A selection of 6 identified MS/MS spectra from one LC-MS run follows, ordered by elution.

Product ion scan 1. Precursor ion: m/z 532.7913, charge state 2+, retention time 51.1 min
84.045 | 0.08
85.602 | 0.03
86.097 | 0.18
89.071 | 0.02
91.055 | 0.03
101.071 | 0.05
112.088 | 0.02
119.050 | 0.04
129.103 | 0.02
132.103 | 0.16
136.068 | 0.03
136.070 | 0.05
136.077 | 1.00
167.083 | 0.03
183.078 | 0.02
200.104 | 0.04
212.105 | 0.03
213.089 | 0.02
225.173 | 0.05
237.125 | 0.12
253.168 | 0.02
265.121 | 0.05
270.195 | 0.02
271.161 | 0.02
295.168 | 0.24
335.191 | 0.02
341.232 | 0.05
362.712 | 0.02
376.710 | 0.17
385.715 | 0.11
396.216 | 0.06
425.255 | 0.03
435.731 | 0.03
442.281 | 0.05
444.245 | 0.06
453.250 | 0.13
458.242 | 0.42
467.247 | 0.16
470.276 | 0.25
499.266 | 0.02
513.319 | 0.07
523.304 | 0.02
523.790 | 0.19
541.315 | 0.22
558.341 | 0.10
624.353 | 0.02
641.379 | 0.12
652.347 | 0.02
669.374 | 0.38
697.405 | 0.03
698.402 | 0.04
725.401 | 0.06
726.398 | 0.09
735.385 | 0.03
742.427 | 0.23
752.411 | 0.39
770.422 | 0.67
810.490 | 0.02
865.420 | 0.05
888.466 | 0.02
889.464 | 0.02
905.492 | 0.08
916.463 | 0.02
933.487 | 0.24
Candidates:
* RLAEAQTYL (0.99)
Marked peaks:
84.045 | 0.08 E-H2O immonium
85.602 | 0.03 ?
86.097 | 0.18 L/I immonium
89.071 | 0.02 ?
91.055 | 0.03 ?
101.071 | 0.05 Q immonium
112.088 | 0.02 R-NH3 immonium
119.050 | 0.04 ?
129.103 | 0.02 ?
132.103 | 0.16 y1
136.068 | 0.03 ?
136.070 | 0.05 ?
136.077 | 1.00 Y immonium
167.083 | 0.03 ?
183.078 | 0.02 ?
200.104 | 0.04 int(AQ)
212.105 | 0.03 ?
213.089 | 0.02 ?
225.173 | 0.05 ?
237.125 | 0.12 int(TY-CO)
253.168 | 0.02 b2-NH3
265.121 | 0.05 int(TY)
270.195 | 0.02 b2
271.161 | 0.02 b5(2+)
295.168 | 0.24 y2
335.191 | 0.02 b6(2+)
341.232 | 0.05 b3
362.712 | 0.02 ?
376.710 | 0.17 b7-H2O(2+)
385.715 | 0.11 b7(2+)
396.216 | 0.06 y3
425.255 | 0.03 ?
435.731 | 0.03 ?
442.281 | 0.05 a4
444.245 | 0.06 ?
453.250 | 0.13 b4-NH3
458.242 | 0.42 b8-H2O(2+)
467.247 | 0.16 b8(2+)
470.276 | 0.25 b4
499.266 | 0.02 ?
513.319 | 0.07 a5
523.304 | 0.02 b5-H2O
523.790 | 0.19 parent-H2O(2+)
541.315 | 0.22 b5
558.341 | 0.10 ?
624.353 | 0.02 ?
641.379 | 0.12 a6
652.347 | 0.02 b6-NH3
669.374 | 0.38 b6
697.405 | 0.03 ?
698.402 | 0.04 ?
725.401 | 0.06 ?
726.398 | 0.09 ?
735.385 | 0.03 ?
742.427 | 0.23 a7
752.411 | 0.39 b7-H2O
770.422 | 0.67 b7
810.490 | 0.02 ?
865.420 | 0.05 ?
888.466 | 0.02 ?
889.464 | 0.02 ?
905.492 | 0.08 a8
916.463 | 0.02 b8-NH3
933.487 | 0.24 b8

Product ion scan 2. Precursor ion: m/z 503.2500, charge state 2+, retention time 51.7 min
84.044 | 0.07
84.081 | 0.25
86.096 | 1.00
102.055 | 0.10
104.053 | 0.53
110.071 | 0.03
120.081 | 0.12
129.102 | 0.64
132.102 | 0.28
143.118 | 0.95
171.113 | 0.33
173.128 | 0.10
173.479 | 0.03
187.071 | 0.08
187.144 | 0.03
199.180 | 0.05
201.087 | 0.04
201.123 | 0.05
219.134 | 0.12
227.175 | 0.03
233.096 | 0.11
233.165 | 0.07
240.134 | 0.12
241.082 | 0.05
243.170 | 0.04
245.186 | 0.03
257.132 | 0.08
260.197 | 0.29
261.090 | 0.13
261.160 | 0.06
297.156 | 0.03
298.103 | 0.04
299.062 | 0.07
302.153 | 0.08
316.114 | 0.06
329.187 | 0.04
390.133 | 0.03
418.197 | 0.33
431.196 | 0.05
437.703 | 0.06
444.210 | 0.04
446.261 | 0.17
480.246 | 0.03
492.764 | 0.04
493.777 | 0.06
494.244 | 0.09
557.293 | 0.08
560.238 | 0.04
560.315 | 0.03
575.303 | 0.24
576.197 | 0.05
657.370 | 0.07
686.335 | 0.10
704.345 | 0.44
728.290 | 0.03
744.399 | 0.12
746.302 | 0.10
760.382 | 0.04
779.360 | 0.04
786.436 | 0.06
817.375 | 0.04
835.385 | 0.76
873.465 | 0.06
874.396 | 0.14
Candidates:
* GLMEEGEKL (0.99)
Marked peaks:
84.044 | 0.07 E-H2O immonium
84.081 | 0.25 K-NH3 immonium
86.096 | 1.00 L/I immonium
102.055 | 0.10 E immonium
104.053 | 0.53 M immonium
110.071 | 0.03 ?
120.081 | 0.12 ?
129.102 | 0.64 ?
132.102 | 0.28 y1
143.118 | 0.95 a2
171.113 | 0.33 b2
173.128 | 0.10 ?
173.479 | 0.03 ?
187.071 | 0.08 int(EG)
187.144 | 0.03 ?
199.180 | 0.05 ?
201.087 | 0.04 ?
201.123 | 0.05 ?
219.134 | 0.12 ?
227.175 | 0.03 ?
233.096 | 0.11 int(ME-CO)
233.165 | 0.07 ?
240.134 | 0.12 ?
241.082 | 0.05 ?
243.170 | 0.04 y2-NH3
245.186 | 0.03 ?
257.132 | 0.08 ?
260.197 | 0.29 y2
261.090 | 0.13 int(ME)
261.160 | 0.06 ?
297.156 | 0.03 ?
298.103 | 0.04 int(EEG-H2O)
299.062 | 0.07 ?
302.153 | 0.08 b3
316.114 | 0.06 int(EEG)
329.187 | 0.04 ?
390.133 | 0.03 int(MEE)
418.197 | 0.33 y7(2+)
431.196 | 0.05 b4
437.703 | 0.06 b8(2+)
444.210 | 0.04 int(EGEK)
446.261 | 0.17 y4
480.246 | 0.03 ?
492.764 | 0.04 ?
493.777 | 0.06 ?
494.244 | 0.09 parent-H2O(2+)
557.293 | 0.08 y5-H2O
560.238 | 0.04 b5
560.315 | 0.03 ?
575.303 | 0.24 y5
576.197 | 0.05 ?
657.370 | 0.07 ?
686.335 | 0.10 y6-H2O
704.345 | 0.44 y6
728.290 | 0.03 b7-H2O
744.399 | 0.12 ?
746.302 | 0.10 b7
760.382 | 0.04 ?
779.360 | 0.04 ?
786.436 | 0.06 ?
817.375 | 0.04 y7-H2O
835.385 | 0.76 y7
873.465 | 0.06 ?
874.396 | 0.14 b8

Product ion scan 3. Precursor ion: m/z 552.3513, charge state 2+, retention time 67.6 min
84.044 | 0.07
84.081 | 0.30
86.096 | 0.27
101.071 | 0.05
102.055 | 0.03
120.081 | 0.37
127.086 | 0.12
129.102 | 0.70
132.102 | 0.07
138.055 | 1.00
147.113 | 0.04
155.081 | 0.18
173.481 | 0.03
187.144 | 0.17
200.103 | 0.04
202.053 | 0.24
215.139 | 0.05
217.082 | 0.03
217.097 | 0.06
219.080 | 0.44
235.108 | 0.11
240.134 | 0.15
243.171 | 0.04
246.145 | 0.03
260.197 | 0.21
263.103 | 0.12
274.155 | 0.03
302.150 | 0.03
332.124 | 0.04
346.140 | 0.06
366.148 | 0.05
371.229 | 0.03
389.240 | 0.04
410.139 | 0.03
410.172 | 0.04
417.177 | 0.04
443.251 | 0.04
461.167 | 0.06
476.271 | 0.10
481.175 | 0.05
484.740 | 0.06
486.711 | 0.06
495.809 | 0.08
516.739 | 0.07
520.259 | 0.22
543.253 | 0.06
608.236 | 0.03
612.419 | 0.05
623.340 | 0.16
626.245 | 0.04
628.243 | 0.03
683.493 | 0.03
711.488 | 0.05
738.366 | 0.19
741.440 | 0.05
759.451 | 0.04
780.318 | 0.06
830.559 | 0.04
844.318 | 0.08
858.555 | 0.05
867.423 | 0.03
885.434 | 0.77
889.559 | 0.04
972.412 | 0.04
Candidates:
* TLIRKVFNL (0.90)
Marked peaks:
84.044 | 0.07 ?
84.081 | 0.30 K-NH3 immonium
86.096 | 0.27 L/I immonium
101.071 | 0.05 ?
102.055 | 0.03 ?
120.081 | 0.37 F immonium
127.086 | 0.12 ?
129.102 | 0.70 ?
132.102 | 0.07 y1
138.055 | 1.00 ?
147.113 | 0.04 ?
155.081 | 0.18 ?
173.481 | 0.03 ?
187.144 | 0.17 a2
200.103 | 0.04 ?
202.053 | 0.24 ?
215.139 | 0.05 b2
217.082 | 0.03 ?
217.097 | 0.06 ?
219.080 | 0.44 ?
235.108 | 0.11 ?
240.134 | 0.15 ?
243.171 | 0.04 ?
246.145 | 0.03 y2
260.197 | 0.21 ?
263.103 | 0.12 ?
274.155 | 0.03 ?
302.150 | 0.03 ?
332.124 | 0.04 ?
346.140 | 0.06 ?
366.148 | 0.05 ?
371.229 | 0.03 ?
389.240 | 0.04 ?
410.139 | 0.03 ?
410.172 | 0.04 ?
417.177 | 0.04 ?
443.251 | 0.04 ?
461.167 | 0.06 ?
476.271 | 0.10 ?
481.175 | 0.05 ?
484.740 | 0.06 ?
486.711 | 0.06 ?
495.809 | 0.08 ?
516.739 | 0.07 ?
520.259 | 0.22 ?
543.253 | 0.06 ?
608.236 | 0.03 ?
612.419 | 0.05 b5
623.340 | 0.16 ?
626.245 | 0.04 ?
628.243 | 0.03 ?
683.493 | 0.03 a6
711.488 | 0.05 b6
738.366 | 0.19 ?
741.440 | 0.05 ?
759.451 | 0.04 y6-NH3
780.318 | 0.06 ?
830.559 | 0.04 a7
844.318 | 0.08 ?
858.555 | 0.05 b7
867.423 | 0.03 ?
885.434 | 0.77 ?
889.559 | 0.04 y7
972.412 | 0.04 ?
Apparently also in the isolation window: AM(+15.99)FDFSEKL [z=2] - b2 219.080, y2 260.197, b3 366.148, y3 389.240, y4 476.271, b4 481.175, y5 623.340, b5 628.243, y6 738.366, b7 844.318, y7 885.434, b8 972.412

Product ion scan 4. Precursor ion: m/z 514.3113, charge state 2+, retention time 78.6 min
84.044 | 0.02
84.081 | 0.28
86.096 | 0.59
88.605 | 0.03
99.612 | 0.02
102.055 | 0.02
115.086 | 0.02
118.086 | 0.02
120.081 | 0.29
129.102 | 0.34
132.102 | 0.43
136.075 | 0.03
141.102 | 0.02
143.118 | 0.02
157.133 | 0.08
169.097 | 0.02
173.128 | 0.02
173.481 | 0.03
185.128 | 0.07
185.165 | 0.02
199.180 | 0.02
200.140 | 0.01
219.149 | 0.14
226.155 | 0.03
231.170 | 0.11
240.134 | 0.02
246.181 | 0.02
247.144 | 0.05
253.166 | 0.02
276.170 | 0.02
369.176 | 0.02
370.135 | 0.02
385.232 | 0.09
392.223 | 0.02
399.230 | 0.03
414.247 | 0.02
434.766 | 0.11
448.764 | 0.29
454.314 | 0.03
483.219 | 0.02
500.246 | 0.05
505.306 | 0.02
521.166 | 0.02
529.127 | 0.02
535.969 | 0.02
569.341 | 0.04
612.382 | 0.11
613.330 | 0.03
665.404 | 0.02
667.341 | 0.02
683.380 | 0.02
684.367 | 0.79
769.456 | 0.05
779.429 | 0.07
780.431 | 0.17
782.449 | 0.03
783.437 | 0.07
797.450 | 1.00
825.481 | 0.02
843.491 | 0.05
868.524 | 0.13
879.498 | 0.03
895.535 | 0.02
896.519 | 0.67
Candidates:
* ALLRDDLVL (0.99)
Marked peaks:
84.044 | 0.02 ?
84.081 | 0.28 ?
86.096 | 0.59 L/I immonium
88.605 | 0.03 ?
99.612 | 0.02 ?
102.055 | 0.02 ?
115.086 | 0.02 ?
118.086 | 0.02 ?
120.081 | 0.29 ?
129.102 | 0.34 ?
132.102 | 0.43 y1
136.075 | 0.03 ?
141.102 | 0.02 ?
143.118 | 0.02 ?
157.133 | 0.08 a2
169.097 | 0.02 ?
173.128 | 0.02 ?
173.481 | 0.03 ?
185.128 | 0.07 b2
185.165 | 0.02 ?
199.180 | 0.02 ?
200.140 | 0.01 ?
219.149 | 0.14 b4-NH3(2+)
226.155 | 0.03 ?
231.170 | 0.11 y2
240.134 | 0.02 ?
246.181 | 0.02 ?
247.144 | 0.05 ?
253.166 | 0.02 ?
276.170 | 0.02 b5-H2O(2+)
369.176 | 0.02 ?
370.135 | 0.02 ?
385.232 | 0.09 ?
392.223 | 0.02 ?
399.230 | 0.03 b7(2+)
414.247 | 0.02 ?
434.766 | 0.11 ?
448.764 | 0.29 b8(2+)
454.314 | 0.03 b4
483.219 | 0.02 ?
500.246 | 0.05 int(LRDD)
505.306 | 0.02 parent-H2O(2+)
521.166 | 0.02 ?
529.127 | 0.02 ?
535.969 | 0.02 ?
569.341 | 0.04 b5
612.382 | 0.11 ?
613.330 | 0.03 ?
665.404 | 0.02 ?
667.341 | 0.02 b6-NH3
683.380 | 0.02 ?
684.367 | 0.79 b6
769.456 | 0.05 a7
779.429 | 0.07 ?
780.431 | 0.17 b7-NH3
782.449 | 0.03 ?
783.437 | 0.07 ?
797.450 | 1.00 b7
825.481 | 0.02 y7-H2O
843.491 | 0.05 y7
868.524 | 0.13 a8
879.498 | 0.03 b8-NH3
895.535 | 0.02 ?
896.519 | 0.67 b8

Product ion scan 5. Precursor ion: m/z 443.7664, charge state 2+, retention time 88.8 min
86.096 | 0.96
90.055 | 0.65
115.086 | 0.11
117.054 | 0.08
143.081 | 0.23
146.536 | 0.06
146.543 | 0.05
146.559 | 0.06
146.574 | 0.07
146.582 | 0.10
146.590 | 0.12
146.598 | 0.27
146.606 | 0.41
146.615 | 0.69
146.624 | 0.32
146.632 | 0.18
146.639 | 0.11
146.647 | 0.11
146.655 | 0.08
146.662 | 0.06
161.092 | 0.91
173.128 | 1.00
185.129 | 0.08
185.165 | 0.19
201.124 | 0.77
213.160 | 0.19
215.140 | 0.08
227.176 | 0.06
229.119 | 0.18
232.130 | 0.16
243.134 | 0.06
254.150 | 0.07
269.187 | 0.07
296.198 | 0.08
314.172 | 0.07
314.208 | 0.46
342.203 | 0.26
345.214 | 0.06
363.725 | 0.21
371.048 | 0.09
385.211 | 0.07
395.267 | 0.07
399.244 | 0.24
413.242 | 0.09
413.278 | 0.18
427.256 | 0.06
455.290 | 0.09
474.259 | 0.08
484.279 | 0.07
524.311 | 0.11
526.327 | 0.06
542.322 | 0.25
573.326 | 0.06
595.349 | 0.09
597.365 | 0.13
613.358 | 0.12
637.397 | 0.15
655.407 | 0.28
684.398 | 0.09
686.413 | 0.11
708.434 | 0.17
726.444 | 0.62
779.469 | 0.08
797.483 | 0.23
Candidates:
* SLLVEIAAA (0.99)
Marked peaks:
86.096 | 0.96 L/I immonium
90.055 | 0.65 y1
115.086 | 0.11 ?
117.054 | 0.08 ?
143.081 | 0.23 y2-H2O
146.536 | 0.06 ?
146.543 | 0.05 ?
146.559 | 0.06 ?
146.574 | 0.07 ?
146.582 | 0.10 ?
146.590 | 0.12 ?
146.598 | 0.27 ?
146.606 | 0.41 ?
146.615 | 0.69 ?
146.624 | 0.32 ?
146.632 | 0.18 ?
146.639 | 0.11 ?
146.647 | 0.11 ?
146.655 | 0.08 ?
146.662 | 0.06 ?
161.092 | 0.91 y2
173.128 | 1.00 a2
185.129 | 0.08 int(IA)
185.165 | 0.19 int(LV-CO)
201.124 | 0.77 b2
213.160 | 0.19 int(LV)
215.140 | 0.08 int(EI-CO)
227.176 | 0.06 int(LL)
229.119 | 0.18 int(VE)
232.130 | 0.16 y3
243.134 | 0.06 int(EI)
254.150 | 0.07 ?
269.187 | 0.07 ?
296.198 | 0.08 b3-H2O
314.172 | 0.07 int(EIA)
314.208 | 0.46 b3
342.203 | 0.26 int(LVE)
345.214 | 0.06 y4
363.725 | 0.21 ?
371.048 | 0.09 ?
385.211 | 0.07 int(EIAA)
395.267 | 0.07 b4-H2O
399.244 | 0.24 ?
413.242 | 0.09 int(VEIA)
413.278 | 0.18 b4
427.256 | 0.06 ?
455.290 | 0.09 int(LLVE)
474.259 | 0.08 y5
484.279 | 0.07 ?
524.311 | 0.11 b5-H2O
526.327 | 0.06 ?
542.322 | 0.25 b5
573.326 | 0.06 y6
595.349 | 0.09 ?
597.365 | 0.13 ?
613.358 | 0.12 ?
637.397 | 0.15 b6-H2O
655.407 | 0.28 b6
684.398 | 0.09 ?
686.413 | 0.11 y7
708.434 | 0.17 b7-H2O
726.444 | 0.62 b7
779.469 | 0.08 b8-H2O
797.483 | 0.23 b8

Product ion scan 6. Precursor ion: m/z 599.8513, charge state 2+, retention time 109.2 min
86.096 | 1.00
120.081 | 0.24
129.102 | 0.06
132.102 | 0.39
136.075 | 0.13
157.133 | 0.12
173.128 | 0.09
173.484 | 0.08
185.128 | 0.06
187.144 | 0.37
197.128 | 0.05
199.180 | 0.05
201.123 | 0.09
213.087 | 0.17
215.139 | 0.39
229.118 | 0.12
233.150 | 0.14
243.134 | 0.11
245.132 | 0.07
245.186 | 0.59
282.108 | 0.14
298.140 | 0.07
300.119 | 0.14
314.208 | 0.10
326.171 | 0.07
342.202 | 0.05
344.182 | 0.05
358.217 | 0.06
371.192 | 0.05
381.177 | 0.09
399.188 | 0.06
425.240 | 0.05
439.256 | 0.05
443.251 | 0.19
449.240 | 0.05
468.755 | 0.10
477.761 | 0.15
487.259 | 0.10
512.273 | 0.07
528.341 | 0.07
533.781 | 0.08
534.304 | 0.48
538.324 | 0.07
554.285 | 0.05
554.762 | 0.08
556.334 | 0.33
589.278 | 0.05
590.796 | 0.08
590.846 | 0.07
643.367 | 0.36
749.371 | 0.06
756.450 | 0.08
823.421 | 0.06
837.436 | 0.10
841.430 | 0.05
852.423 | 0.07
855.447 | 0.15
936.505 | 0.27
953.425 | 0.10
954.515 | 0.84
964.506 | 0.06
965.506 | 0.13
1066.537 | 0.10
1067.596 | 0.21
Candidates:
* TLVELPDSVLL (0.99)
Marked peaks:
86.096 | 1.00 L/I immonium
120.081 | 0.24 ?
129.102 | 0.06 ?
132.102 | 0.39 y1
136.075 | 0.13 ?
157.133 | 0.12 ?
173.128 | 0.09 ?
173.484 | 0.08 ?
185.128 | 0.06 ?
187.144 | 0.37 a2
197.128 | 0.05 b2-H2O
199.180 | 0.05 ?
201.123 | 0.09 int(VE-CO)
213.087 | 0.17 int(PD)
215.139 | 0.39 b2
229.118 | 0.12 int(VE)
233.150 | 0.14 ?
243.134 | 0.11 int(EL)
245.132 | 0.07 ?
245.186 | 0.59 y2
282.108 | 0.14 int(PDS-H2O)
298.140 | 0.07 ?
300.119 | 0.14 int(PDS)
314.208 | 0.10 b3
326.171 | 0.07 int(LPD)
342.202 | 0.05 int(LVE)
344.182 | 0.05 ?
358.217 | 0.06 ?
371.192 | 0.05 ?
381.177 | 0.09 ?
399.188 | 0.06 int(PDSV)
425.240 | 0.05 b4-H2O
439.256 | 0.05 int(VELP)
443.251 | 0.19 b4
449.240 | 0.05 ?
468.755 | 0.10 ?
477.761 | 0.15 ?
487.259 | 0.10 ?
512.273 | 0.07 int(PDSVL)
528.341 | 0.07 a5
533.781 | 0.08 ?
534.304 | 0.48 ?
538.324 | 0.07 b5-H2O
554.285 | 0.05 ?
554.762 | 0.08 ?
556.334 | 0.33 b5
589.278 | 0.05 ?
590.796 | 0.08 ?
590.846 | 0.07 parent-H2O(2+)
643.367 | 0.36 y6
749.371 | 0.06 ?
756.450 | 0.08 y7
823.421 | 0.06 ?
837.436 | 0.10 b8-H2O
841.430 | 0.05 ?
852.423 | 0.07 ?
855.447 | 0.15 b8
936.505 | 0.27 b9-H2O
953.425 | 0.10 ?
954.515 | 0.84 b9
964.506 | 0.06 ?
965.506 | 0.13 ?
1066.537 | 0.10 ?
1067.596 | 0.21 b10

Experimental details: Source organism: Homo sapiens. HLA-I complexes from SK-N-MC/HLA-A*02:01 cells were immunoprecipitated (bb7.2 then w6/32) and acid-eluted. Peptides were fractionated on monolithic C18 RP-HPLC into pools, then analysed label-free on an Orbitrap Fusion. These peptides were analyzed without prior protease digestion. MS2 spectra: HCD, acquired on Orbitrap Fusion.